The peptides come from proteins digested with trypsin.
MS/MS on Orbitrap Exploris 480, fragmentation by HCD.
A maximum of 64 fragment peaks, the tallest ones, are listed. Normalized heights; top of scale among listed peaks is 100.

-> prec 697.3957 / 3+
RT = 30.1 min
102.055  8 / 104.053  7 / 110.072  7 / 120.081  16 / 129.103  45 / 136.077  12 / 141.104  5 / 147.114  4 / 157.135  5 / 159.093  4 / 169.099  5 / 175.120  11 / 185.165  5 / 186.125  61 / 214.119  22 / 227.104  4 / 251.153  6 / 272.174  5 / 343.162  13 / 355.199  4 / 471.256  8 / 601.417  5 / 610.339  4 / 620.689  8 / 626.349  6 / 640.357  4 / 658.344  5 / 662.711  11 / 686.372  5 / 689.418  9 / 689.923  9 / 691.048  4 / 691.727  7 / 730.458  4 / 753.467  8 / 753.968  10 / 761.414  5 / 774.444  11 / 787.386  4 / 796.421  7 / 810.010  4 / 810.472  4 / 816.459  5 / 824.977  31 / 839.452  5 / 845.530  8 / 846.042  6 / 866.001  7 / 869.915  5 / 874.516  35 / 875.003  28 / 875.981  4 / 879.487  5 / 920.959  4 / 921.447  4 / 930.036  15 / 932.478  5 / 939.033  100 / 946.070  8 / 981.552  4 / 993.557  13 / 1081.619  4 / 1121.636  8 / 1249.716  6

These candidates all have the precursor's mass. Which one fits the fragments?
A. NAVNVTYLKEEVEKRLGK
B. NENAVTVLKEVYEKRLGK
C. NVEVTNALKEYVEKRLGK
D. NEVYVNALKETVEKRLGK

The peptide is NVEVTNALKEYVEKRLGK (C).

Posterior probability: 0.99
Interpreted peaks:
| m/z | ion |
|---|---|
| 147.114 | y(1) |
| 601.417 | y(5) |
| 730.458 | y(6) |
| 1121.636 | y(9) |
| 824.977 | y(14)++ |
| 874.516 | y(15)++ |
| 939.033 | y(16)++ |
| 214.119 | b(2) |
| 343.162 | b(3) |
| 129.103 | y(1)-H2O |
| 816.459 | y(14)-NH3++ |
| 866.001 | y(15)-NH3++ |
| 186.125 | a(2) |
| 102.055 | imm E |
| 136.077 | imm Y |